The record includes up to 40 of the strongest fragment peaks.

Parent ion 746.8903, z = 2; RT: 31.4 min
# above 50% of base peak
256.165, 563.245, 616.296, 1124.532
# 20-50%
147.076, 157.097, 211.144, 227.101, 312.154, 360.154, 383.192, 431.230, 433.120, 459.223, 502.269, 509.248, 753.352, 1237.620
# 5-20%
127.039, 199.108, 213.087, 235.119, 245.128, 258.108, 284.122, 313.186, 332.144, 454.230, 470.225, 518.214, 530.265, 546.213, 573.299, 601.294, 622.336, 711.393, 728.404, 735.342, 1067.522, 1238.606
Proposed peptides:
#1 VGVLGSVQHPGSVEGA, fairly confident
Modified residues: none
Mass error: -1.4 ppm
Protein: Catalase B (catB, Q92405)
Order not shown by the fragments: V1-G2, S6-Q8, P10-E14, G15-A16
Fragment ions: 147.076 [y2], 616.296 [y7], 753.352 [y8], 1067.522 [y11], 1124.532 [y12], 1237.620 [y13], 157.097 [b2], 256.165 [b3], 258.108 [y3-H2O], 735.342 [y8-H2O], 470.225 [internal-PGSVE]

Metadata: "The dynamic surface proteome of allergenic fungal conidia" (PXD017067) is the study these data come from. Experimental condition: material: resting conidia. The peptides result from digestion with trypsin. The instrument in this experiment was Q Exactive.